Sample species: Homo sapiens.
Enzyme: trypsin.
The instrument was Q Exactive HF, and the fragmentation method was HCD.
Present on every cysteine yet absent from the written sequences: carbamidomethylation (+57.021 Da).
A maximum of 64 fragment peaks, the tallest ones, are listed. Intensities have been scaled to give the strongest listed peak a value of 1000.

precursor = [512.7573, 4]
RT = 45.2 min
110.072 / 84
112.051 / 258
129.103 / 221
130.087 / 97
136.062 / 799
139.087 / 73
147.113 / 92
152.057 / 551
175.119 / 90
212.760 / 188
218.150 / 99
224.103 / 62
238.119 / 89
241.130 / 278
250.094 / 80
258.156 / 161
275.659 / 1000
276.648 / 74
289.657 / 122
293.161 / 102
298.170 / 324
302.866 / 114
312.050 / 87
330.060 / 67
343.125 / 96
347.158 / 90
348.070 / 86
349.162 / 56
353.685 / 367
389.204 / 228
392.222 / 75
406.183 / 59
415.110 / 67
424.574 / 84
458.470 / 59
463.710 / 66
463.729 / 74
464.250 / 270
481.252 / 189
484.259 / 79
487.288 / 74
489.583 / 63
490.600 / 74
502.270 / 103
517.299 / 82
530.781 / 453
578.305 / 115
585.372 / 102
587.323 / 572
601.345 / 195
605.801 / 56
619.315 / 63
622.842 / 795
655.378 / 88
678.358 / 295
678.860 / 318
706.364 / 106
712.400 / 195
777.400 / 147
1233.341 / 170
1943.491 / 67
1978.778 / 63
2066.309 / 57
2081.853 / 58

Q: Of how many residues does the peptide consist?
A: It contains 21 residues.

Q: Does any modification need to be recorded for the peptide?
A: Yes. To be listed: phosphorylation on S5.

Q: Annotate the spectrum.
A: y1 at 147.11 | y2 at 218.15 | y5 at 487.29 | y7 at 655.38 | y8 at 712.40 | y11(2+) at 502.27 | y12(2+) at 530.78 | y13(2+) at 587.32 | y14(2+) at 622.84 | y16(3+) at 490.60 | b2 at 258.16 | y1-H2O at 129.10 | y1-NH3 at 130.09 | y15-NH3(2+) at 678.36 | b2-NH3 at 241.13 | b5-H3PO4 at 481.25 | b6-H3PO4 at 578.31 | b6-H3PO4(2+) at 289.66 | b7-H3PO4 at 706.36 | b7-H3PO4(2+) at 353.69 | b8-H3PO4 at 777.40 | b8-H3PO4(2+) at 389.20 | int(GGPH) at 349.16 | imm. H at 110.07 | y15-NH3(2+) iso1 at 678.86

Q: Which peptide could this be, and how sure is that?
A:
1. TRPGS[Phospho]PQALGGPHGPAPATAK (confidence 99%)

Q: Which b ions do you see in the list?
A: b2.

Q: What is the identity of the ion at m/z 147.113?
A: The peak at m/z 147.113 is assigned to y1, which represents the last residue (K), charge 1+.